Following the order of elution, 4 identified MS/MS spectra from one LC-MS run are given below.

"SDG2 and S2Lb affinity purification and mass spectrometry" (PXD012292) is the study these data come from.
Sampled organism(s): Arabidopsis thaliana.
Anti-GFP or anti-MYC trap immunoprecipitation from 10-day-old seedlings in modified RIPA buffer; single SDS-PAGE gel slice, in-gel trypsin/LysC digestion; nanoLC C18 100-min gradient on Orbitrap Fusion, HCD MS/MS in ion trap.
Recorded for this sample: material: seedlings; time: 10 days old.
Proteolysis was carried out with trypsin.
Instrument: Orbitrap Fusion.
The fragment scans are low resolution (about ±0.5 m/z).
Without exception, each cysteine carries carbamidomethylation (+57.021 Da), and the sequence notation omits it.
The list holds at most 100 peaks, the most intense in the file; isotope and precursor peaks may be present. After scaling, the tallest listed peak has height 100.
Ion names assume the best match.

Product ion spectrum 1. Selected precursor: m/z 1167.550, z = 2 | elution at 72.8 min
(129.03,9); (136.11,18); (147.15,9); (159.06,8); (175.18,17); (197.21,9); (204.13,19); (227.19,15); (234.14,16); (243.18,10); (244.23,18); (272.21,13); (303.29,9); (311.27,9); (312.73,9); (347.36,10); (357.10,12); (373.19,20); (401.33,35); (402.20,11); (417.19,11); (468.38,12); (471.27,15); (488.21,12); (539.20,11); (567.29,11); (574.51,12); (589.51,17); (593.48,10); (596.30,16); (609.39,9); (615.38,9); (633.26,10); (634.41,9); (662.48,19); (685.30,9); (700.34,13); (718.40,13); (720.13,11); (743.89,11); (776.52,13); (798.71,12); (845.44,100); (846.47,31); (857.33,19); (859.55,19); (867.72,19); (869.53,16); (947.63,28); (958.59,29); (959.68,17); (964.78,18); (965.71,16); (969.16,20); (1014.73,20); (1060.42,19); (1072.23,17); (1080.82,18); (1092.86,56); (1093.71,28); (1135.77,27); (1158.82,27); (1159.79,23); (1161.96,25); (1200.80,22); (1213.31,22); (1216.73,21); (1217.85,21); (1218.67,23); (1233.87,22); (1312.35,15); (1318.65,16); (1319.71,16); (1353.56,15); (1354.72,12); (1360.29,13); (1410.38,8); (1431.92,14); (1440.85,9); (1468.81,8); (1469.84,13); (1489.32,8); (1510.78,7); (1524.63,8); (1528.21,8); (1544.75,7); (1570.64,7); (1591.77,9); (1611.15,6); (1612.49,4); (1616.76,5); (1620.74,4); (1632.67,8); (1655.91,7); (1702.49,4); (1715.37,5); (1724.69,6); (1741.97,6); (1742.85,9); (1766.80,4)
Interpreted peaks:
845.44  y7
846.47  y7 M+1
958.59  y8
1158.82  prec-H2O(2+)
1216.73  y10
373.19  b4
244.23  a3
959.68  y8 M+1
272.21  b3
468.38  b5-H2O
147.15  y1
615.38  b6
159.06  b2
Peptide call: GTITLEECTIEEIPEDEVEK (0.99)
Modifications: only the fixed ones | Explained intensity: 20% | Backbone bonds with an ion: 8 of 19

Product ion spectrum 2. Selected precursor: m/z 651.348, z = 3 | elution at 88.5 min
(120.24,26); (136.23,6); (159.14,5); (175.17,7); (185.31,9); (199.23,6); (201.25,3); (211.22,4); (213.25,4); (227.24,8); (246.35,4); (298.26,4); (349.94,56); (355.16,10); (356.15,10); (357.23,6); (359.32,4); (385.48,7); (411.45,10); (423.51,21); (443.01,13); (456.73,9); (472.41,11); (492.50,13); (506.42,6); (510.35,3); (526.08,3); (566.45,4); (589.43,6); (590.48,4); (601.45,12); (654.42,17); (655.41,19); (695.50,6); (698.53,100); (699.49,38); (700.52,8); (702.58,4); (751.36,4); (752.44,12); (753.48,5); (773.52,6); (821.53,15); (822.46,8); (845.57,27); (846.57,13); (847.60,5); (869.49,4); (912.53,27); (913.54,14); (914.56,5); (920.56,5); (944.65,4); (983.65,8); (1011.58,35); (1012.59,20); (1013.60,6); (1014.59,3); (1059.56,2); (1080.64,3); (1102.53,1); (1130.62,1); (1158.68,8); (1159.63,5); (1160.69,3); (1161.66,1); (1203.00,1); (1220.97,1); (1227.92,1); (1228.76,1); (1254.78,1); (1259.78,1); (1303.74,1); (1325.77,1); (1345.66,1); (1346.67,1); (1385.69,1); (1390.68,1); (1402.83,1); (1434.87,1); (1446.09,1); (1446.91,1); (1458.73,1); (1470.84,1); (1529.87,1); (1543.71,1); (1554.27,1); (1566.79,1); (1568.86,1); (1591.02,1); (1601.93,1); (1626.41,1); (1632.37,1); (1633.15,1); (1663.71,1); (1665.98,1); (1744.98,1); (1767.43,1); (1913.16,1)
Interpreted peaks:
698.53  y6
349.94  y6(2+)
699.49  y6 M+1
845.57  y7
120.24  imm. F
423.51  y7(2+) or b7-H2O(2+)
601.45  y5
175.17  y1
136.23  imm. Y
359.32  y3
702.58  y12(2+)
1254.78  b10
Peptide call: EKKYNSIFPFPLESPR (0.90)
Modifications: none | Explained intensity: 40% | Backbone bonds with an ion: 6 of 15

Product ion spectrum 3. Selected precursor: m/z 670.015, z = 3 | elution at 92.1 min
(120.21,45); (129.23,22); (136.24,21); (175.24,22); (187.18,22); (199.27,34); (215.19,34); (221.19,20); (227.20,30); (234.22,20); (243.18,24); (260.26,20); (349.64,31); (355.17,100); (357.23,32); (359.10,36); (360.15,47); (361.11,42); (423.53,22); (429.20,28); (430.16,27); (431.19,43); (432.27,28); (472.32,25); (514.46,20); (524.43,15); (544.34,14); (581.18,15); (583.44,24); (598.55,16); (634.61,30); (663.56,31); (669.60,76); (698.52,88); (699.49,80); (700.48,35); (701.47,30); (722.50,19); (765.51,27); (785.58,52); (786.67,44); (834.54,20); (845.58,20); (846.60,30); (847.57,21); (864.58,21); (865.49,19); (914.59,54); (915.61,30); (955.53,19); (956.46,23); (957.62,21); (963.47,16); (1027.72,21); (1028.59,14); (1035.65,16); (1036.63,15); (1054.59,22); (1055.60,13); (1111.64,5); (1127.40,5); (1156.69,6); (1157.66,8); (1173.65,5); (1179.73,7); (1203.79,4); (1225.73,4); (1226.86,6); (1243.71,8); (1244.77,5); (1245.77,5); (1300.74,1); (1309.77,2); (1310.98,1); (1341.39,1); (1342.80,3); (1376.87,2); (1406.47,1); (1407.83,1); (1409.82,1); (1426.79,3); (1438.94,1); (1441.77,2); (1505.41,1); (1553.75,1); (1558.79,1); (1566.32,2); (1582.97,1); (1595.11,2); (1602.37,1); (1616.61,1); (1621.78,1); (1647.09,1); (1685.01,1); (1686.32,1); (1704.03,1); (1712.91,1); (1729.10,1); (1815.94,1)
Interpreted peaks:
914.59  y8
785.58  y7
120.21  imm. F
915.61  y8 M+1
765.51  b7
243.18  y2-NH3
583.44  y5
175.24  b3(2+)
129.23  y1-H2O
187.18  y3(2+)
1027.72  y9
234.22  a2
514.46  y9(2+)
834.54  b8-H2O
260.26  y2
963.47  b9-H2O
1028.59  y9 M+1
1243.71  y11
1156.69  y10
1226.86  y11-NH3
1244.77  y11 M+1
1225.73  y11-H2O
1342.80  y12
Peptide call: NFSM[+15.9949]LGVSELEDSPLLLK (0.99)
Modifications: oxidation on M4 | Explained intensity: 26% | Backbone bonds with an ion: 10 of 17

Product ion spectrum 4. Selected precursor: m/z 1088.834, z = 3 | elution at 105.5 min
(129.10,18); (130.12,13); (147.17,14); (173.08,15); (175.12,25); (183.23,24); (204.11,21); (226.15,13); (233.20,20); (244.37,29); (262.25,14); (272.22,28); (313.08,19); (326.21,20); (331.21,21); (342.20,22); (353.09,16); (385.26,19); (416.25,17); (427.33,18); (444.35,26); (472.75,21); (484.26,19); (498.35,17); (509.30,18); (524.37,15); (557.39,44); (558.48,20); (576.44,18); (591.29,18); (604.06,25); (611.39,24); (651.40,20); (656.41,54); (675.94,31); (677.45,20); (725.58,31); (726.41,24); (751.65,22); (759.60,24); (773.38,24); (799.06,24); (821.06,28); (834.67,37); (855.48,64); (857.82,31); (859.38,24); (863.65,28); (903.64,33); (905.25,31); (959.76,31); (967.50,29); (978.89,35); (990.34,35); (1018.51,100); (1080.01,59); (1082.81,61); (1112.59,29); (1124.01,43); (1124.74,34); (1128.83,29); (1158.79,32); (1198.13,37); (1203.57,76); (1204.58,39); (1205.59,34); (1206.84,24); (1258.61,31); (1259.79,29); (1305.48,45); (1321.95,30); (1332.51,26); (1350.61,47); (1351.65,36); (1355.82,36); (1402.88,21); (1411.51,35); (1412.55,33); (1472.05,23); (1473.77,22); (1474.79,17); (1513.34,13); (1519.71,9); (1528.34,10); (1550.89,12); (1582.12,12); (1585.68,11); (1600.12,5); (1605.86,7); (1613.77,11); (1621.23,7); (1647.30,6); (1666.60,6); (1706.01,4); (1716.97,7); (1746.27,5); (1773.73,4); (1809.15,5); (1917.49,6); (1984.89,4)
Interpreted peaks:
1018.51  y8
1203.57  y10
855.48  y7
656.41  b7
1350.61  y11
1305.48  y22(2+)
557.39  b6
1124.01  b21(2+)
1204.58  y10 M+1
1351.65  y11 M+1
978.89  y25(3+)
1411.51  y24(2+)
903.64  y23(3+)
857.82  b16(2+)
675.94  y11(2+)
444.35  b5
175.12  y1
611.39  y5
726.41  y6
331.21  b4
558.48  b6 M+1
416.25  a5
524.37  y4
173.08  b2
262.25  y2
1550.89  y13
Peptide call: GDTGLLVTDMPKEEVESLFNAYEDSDFSR (0.99)
Modifications: none | Explained intensity: 37% | Backbone bonds with an ion: 15 of 28